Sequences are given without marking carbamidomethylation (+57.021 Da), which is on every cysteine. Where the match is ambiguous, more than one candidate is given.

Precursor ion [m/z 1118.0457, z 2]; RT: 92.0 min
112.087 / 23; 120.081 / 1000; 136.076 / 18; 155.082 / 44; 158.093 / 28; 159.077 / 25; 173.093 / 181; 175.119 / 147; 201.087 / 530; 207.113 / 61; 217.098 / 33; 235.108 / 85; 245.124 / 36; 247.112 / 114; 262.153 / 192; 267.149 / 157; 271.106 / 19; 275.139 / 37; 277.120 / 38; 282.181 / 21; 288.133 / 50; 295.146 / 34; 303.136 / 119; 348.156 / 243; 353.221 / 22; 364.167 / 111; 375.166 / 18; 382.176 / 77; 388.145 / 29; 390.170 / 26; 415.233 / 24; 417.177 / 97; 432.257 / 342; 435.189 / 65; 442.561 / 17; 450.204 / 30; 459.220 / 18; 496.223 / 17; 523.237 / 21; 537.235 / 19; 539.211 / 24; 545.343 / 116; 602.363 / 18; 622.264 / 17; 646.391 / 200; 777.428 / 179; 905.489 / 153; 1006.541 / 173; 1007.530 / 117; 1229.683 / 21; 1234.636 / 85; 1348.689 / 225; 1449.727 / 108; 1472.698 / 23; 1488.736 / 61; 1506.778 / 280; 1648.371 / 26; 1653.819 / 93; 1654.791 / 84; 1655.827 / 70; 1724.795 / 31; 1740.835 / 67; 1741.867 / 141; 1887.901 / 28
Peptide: AEFFSFGTNDLTQMTLGISR [50%]; else AEFFSFGTNDLTQMTIGISR [50%]
I/L variants: identical fragment masses.
Assignments (first sequence): 120.081 [imm(F)]; 201.087 [b2]; 432.257 [y4]; 1506.778 [y14]; 348.156 [b3]; 1348.689 [y12]; 646.391 [y6]; 262.153 [y2]; 173.093 [a2]; 777.428 [y7]; 1006.541 [y9]; 267.149 [internal-FF-CO]; 905.489 [y8]; 175.119 [y1]; 545.343 [y5]; 364.167 [internal-FFS-H2O]; 1449.727 [y13]; 1653.819 [y15]; 1234.636 [y11]; 235.108 [internal-FS]; 382.176 [internal-FFS]; 1740.835 [y16]; 1488.736 [y14-H2O]; 207.113 [internal-FS-CO]; 277.120 [internal-EF]; 245.124 [y2-NH3]; 295.146 [internal-FF]; 217.098 [internal-FS-H2O]; 388.145 [internal-GTND]; 1887.901 [y17]; 158.093 [y1-NH3]; 159.077 [internal-GT]; 415.233 [y4-NH3]; 112.087 [imm(R-NH3)]

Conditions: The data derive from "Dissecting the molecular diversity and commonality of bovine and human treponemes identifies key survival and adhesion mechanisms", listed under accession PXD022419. Sample conditions: organism: Treponema sp. T19; material: cell pellet. enzyme=trypsin. Which instrument? Q Exactive.